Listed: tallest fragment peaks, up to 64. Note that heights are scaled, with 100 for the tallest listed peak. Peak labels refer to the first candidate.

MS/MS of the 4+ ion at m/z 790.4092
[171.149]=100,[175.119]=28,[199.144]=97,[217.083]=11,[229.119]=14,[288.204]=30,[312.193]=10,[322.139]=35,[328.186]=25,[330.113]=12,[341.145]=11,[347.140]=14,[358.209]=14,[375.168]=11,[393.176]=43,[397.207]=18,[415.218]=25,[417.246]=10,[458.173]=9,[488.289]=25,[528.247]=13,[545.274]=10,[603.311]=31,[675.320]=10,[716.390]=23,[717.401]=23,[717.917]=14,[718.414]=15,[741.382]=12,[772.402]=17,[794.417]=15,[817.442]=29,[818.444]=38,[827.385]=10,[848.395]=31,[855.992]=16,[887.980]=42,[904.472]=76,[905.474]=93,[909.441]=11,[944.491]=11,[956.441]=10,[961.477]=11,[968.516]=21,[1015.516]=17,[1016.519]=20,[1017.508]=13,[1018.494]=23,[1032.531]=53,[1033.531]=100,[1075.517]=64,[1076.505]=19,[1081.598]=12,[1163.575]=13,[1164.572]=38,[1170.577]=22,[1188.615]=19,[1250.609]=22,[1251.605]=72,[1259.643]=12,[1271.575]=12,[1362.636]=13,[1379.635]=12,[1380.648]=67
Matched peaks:
mz,ion
717.917,y13^2+
887.980,y16^2+ +PQD
794.417,b7
909.441,b8 +D
1271.575,b11 +SM[Oxidation]Q
855.992,y16-CH4SO^2+
1170.577,b21-H2O^2+
718.414,y13^2+ iso1
Proposed peptides: {"TLTHQNVDSM[Oxidation]QLPQDPIGRPIM[Oxidation]HLSGIK": 0.60}
Precursor neutral mass: 3157.608 Da

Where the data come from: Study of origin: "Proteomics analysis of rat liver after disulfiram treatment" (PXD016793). Sample source (organism): Rattus norvegicus. Proteolysis was carried out with trypsin. MS/MS on Q Exactive, fragmentation by HCD.